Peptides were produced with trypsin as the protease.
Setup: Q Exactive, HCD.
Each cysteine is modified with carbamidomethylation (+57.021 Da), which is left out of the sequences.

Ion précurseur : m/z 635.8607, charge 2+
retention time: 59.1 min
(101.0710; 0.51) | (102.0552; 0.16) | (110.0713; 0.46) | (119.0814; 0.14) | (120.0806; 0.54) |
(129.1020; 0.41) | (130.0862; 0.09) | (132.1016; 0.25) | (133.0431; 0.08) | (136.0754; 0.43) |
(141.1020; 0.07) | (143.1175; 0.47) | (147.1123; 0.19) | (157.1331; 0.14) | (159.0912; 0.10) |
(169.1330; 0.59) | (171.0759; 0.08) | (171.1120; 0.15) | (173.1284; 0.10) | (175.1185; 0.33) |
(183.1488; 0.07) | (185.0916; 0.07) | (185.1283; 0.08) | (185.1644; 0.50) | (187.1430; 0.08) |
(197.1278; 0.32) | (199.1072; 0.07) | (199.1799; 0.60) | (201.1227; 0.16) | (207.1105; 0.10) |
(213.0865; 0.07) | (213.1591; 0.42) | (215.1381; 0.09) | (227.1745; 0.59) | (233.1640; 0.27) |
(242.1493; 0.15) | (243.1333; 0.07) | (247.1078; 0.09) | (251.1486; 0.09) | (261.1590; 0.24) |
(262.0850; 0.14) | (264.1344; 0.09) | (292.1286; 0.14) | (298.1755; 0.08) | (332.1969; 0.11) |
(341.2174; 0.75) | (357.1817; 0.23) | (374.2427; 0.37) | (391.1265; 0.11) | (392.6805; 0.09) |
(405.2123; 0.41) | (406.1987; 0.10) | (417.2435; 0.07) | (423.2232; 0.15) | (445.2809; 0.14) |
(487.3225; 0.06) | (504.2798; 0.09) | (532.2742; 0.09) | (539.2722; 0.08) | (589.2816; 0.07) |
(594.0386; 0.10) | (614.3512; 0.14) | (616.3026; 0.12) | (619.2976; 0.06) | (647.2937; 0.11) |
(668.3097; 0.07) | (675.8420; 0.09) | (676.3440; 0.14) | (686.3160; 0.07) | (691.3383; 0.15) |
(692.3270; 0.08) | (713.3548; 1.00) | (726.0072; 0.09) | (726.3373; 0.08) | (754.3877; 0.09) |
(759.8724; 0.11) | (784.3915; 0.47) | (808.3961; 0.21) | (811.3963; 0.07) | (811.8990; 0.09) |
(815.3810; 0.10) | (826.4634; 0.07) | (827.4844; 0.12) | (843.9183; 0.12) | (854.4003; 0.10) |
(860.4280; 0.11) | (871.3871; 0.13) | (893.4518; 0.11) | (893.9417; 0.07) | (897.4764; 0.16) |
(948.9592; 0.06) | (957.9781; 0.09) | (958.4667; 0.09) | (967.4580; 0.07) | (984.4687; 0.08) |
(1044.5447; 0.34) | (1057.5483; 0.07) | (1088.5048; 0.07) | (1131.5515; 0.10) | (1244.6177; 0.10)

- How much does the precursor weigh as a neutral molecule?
  The value is 1269.707 Da, the product of (m/z − 1.00728) and 2.

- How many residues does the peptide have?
  The peptide has 11 residues.

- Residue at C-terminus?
  R (arginine).

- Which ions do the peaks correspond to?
  y1 +R at 175.1185, y5 at 616.3026, y6 +P at 713.3548, y6++ at 357.1817, y7 +A at 784.3915, y8 +I at 897.4764, y9 +F at 1044.5447, b2 +II at 227.1745, b3 +F at 374.2427, b4 +I at 487.3225, a2 at 199.1799, internal FIA at 332.1969, internal IFIA at 445.2809, imm Q at 101.0710, imm E at 102.0552, imm F at 120.0806

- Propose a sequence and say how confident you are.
  IIFIAPPSQER
Confidence in the match: confident, 99%
Also possible: none in contention

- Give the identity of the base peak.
  The peak at m/z 713.3548 comes from y6, that is, the last 6 residues (PPSQER), charge 1+.

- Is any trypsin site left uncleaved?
  Missed cleavages: none.